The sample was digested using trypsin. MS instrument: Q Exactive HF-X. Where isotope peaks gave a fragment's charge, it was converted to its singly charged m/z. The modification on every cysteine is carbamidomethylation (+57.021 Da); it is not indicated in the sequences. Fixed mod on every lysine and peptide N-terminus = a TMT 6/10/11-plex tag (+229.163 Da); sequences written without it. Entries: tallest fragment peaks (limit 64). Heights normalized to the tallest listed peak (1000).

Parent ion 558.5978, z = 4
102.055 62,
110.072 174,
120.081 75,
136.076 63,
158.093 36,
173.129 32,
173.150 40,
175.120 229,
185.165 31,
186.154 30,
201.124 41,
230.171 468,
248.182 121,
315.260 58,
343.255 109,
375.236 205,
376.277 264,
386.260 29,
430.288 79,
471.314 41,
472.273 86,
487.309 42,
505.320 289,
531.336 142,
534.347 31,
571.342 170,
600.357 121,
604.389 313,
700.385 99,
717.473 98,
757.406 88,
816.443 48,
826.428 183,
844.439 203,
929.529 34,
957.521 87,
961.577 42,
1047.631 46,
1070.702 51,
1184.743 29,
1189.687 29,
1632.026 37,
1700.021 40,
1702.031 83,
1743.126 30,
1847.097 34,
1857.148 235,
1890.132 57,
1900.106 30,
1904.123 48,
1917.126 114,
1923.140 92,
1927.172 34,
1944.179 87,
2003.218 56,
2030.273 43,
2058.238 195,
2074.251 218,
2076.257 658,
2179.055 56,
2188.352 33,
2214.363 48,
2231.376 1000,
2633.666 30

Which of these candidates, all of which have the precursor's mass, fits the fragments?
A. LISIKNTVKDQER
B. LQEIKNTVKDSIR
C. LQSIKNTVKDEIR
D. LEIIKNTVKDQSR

B.

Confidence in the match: 99%
What each peak is: 175.120 [y1]; 375.236 [y3]; 1047.631 [y7]; 1632.026 [y10]; 343.255 [b1]; 471.314 [b2]; 600.357 [b3]; 1070.702 [b5]; 1184.743 [b6]; 1857.148 [b10]; 1944.179 [b11]; 158.093 [y1-NH3]; 315.260 [a1]; 2231.376 [p]; 102.055 [Imm-E]; 230.171 [whole tag]